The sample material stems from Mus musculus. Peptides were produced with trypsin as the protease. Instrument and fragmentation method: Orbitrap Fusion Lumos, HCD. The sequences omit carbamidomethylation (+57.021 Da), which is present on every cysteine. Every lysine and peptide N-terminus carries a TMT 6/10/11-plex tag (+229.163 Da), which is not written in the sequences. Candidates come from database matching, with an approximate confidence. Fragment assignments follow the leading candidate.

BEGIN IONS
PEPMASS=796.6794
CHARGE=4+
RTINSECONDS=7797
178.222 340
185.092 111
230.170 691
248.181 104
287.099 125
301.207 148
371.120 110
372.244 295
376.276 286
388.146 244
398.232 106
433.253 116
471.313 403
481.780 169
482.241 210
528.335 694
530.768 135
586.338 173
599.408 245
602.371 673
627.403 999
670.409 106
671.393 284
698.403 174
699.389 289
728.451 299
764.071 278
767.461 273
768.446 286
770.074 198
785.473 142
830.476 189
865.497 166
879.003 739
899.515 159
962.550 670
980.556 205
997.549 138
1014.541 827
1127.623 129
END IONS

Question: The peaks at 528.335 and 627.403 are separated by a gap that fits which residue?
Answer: The interval measures 99.068 and matches valine (V), residue mass 99.068.

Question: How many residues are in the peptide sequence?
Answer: Number of residues: 24.

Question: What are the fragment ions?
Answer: y1 +K (376.28), y3 +PE (602.37), y6 2+ +PPS(+79.97) (482.24), y7 2+ +P (530.77), b1 +A (301.21), b2 +A (372.24), b3 +V (471.31), b4 +G (528.34), b5 +V (627.40), b6 +T (728.45), b7 +G (785.47), b8 +N (899.52), b9 +D (1014.54), b10 +I (1127.62), y4-H3PO4 (671.39), y5-H3PO4 (768.45), y6-H3PO4 (865.50), y6-H3PO4 2+ (433.25), y7-H3PO4 (962.55), y7-H3PO4 2+ (481.78), y11-H3PO4 2+ (830.48), y12-H3PO4 2+ (879.00), b7-H2O (767.46), a5 (599.41), internal GND (287.10), internal TGND (388.15), internal PNKE (698.40), tag ion (230.17)

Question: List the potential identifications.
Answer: AAVGVTGNDITTPPNKEPPPS(+79.97)PEK [0.99]

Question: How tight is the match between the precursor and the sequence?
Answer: Error in ppm: +1.6 (calculated m/z 796.6781).

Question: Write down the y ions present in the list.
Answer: y1, y3, y6 and y7.